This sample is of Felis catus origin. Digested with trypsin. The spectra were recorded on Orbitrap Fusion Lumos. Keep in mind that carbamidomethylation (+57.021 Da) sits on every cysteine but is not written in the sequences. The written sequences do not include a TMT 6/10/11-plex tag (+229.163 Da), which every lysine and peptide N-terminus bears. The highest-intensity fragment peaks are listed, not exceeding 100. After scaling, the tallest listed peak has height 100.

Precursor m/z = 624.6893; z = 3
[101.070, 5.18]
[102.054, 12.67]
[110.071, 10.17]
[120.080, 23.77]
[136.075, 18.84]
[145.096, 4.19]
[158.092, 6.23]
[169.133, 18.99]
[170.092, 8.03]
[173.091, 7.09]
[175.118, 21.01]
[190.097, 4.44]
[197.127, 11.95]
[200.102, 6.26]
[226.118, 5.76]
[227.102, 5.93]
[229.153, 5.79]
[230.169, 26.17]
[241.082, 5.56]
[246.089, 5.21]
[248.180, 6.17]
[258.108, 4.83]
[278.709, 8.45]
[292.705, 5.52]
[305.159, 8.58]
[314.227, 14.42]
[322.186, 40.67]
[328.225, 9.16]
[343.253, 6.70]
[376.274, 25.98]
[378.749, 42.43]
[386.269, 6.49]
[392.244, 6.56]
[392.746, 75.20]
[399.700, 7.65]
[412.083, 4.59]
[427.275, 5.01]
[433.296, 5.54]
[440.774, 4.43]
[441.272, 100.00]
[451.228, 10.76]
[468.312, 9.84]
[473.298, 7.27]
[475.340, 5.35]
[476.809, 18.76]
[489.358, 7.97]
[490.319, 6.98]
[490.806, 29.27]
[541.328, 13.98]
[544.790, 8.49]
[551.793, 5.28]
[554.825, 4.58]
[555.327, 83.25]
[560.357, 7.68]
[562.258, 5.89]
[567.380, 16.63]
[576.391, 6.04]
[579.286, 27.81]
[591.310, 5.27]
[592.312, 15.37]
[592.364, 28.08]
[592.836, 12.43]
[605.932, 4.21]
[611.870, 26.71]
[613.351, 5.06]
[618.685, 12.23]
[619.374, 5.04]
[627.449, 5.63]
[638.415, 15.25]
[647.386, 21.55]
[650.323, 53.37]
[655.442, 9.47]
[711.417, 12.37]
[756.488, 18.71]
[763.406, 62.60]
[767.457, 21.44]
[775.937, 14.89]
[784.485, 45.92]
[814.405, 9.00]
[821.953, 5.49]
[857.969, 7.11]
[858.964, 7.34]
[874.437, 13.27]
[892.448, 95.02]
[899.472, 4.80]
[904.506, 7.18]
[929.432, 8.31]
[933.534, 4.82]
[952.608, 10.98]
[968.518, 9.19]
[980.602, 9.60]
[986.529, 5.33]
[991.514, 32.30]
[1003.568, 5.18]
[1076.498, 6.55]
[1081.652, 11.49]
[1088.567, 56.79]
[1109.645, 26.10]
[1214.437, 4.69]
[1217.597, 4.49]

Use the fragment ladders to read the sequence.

The neutral mass calculated from the precursor m/z 624.6893 and charge 3+ is 1871.046 Da.

y series read C-terminus first; origin at water plus a proton (19.018):
y1 175.118: +156.100 = R
y2 322.186: +147.068 = F
y3 451.228: +129.042 = E
y4 579.286: +128.058 = Q
y5 650.323: +71.037 = A
y6 763.406: +113.083 = L/I
y7 892.448: +129.042 = E
y8 991.514: +99.066 = V
y9 1088.567: +97.053 = P
Delta mass, final y ion to intact peptide (MH+): 783.49 = an open gap

The b ladder begins at 1.007 (a proton) and is read from the N-terminus:
b1 386.269: +385.262 = R with the terminal +229.16
b ion 655.442: +269.173 = tentatively L/I + R, order unknown
b ion 784.485: +129.043 = E
b ion 980.602: +196.117 = tentatively P + V, order unknown
b ion 1109.645: +129.043 = E

Sequence with mass gaps: R[269.173 Da]EPVELAQEFR. Any L could be I.

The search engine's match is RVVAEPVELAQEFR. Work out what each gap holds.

269.173: VVA, 269.174 by calculation
The peptide's calculated mass is 1871.047 Da.

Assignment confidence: 99%
Explained peaks:
| m/z | ion |
|---|---|
| 101.070 | imm. Q |
| 102.054 | imm. E |
| 120.080 | imm. F |
| 158.092 | y1-NH3 |
| 169.133 | internal-PV-CO |
| 175.118 | y1 |
| 197.127 | internal-PV |
| 200.102 | internal-AQ |
| 226.118 | y3²⁺ |
| 227.102 | internal-EP |
| 230.169 | cleaved tag |
| 258.108 | internal-QE |
| 292.705 | b3²⁺ |
| 305.159 | y2-NH3 |
| 322.186 | y2 |
| 328.225 | b4²⁺ |
| 386.269 | b1 |
| 392.746 | b5²⁺ |
| 441.272 | b6²⁺ |
| 451.228 | y3 |
| 468.312 | b2-NH3 |
| 490.806 | b7²⁺ |
| 544.790 | y9²⁺ |
| 555.327 | b8²⁺ |
| 562.258 | y4-NH3 |
| 567.380 | b3-NH3 |
| 579.286 | y4 |
| 611.870 | b9²⁺ |
| 618.685 | prec-H2O³⁺ |
| 627.449 | a4 |
| 638.415 | b4-NH3 |
| 647.386 | b10²⁺ |
| 650.323 | y5 |
| 655.442 | b4 |
| 711.417 | b11²⁺ |
| 756.488 | a5 |
| 763.406 | y6 |
| 767.457 | b5-NH3 |
| 775.937 | b12²⁺ |
| 784.485 | b5 |
| 874.437 | y7-H2O |
| 892.448 | y7 |
| 952.608 | a7 |
| 980.602 | b7 |
| 991.514 | y8 |
| 1081.652 | a8 |
| 1088.567 | y9 |
| 1109.645 | b8 |